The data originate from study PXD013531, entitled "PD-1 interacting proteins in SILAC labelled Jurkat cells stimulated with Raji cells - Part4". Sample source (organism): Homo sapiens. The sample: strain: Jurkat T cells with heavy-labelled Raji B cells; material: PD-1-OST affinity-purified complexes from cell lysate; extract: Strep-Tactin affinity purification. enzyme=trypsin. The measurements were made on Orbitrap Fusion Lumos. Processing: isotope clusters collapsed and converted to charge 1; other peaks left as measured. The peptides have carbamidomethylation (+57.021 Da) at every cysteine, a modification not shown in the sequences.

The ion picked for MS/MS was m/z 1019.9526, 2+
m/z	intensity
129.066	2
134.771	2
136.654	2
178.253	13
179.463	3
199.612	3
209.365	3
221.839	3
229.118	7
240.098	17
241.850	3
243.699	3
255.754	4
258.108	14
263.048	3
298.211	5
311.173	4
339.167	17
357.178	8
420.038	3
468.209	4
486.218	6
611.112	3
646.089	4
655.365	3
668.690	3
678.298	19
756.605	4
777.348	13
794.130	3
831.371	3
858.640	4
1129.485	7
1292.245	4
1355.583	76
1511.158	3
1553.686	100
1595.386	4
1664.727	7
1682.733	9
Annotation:
298.211 → y2+
655.365 → y5+
1129.485 → y9+
1355.583 → y11+
678.298 → y11++
1553.686 → y13+
777.348 → y13++
1682.733 → y14+
258.108 → b2+
357.178 → b3+
486.218 → b4+
1664.727 → y14-H2O+
240.098 → b2-H2O+
339.167 → b3-H2O+
468.209 → b4-H2O+
229.118 → internal-VE
Best match: EQVEPTPEDEDDDIELR(+10.01)
P(correct): 90%
Next best: none in contention
Modifications: a heavy SILAC label on R17 | Chemical formula: C77[13C]6H129N17[15N]4O38 | Theoretical neutral mass: 2037.8890 Da | Precursor error: +0.8 ppm | Explained intensity: 78% | Bond coverage: 7 of 16 | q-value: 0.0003 | Source protein: Retrotransposon-derived protein PEG10 (PEG10, Q86TG7) | Organism: Homo sapiens | Measured neutral mass: 2037.891 Da | Order not fixed by the main ion series: E1-Q2, P5-T6, P7-E8, D9-D12, D13-E15, L16-R17